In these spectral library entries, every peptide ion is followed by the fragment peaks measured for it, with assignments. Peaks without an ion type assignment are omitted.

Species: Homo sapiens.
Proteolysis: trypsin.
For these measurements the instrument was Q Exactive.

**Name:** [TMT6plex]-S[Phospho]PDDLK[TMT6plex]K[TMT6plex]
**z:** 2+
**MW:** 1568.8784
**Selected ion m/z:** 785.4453
          MZ          int        label
     230.170          100      tag ion
     376.275           20           y1
     397.168            9           b1
     481.326           11       y4(2+)
     511.271            4     b3-H3PO4
     587.365           16       y6(2+)
     626.296           10     b4-H3PO4
     733.531            7           y2
     736.457           67 precursor-H3PO4(2+)
     846.617           23           y3
     961.644           11           y4
    1173.724           18           y6
Confidence: high, 99%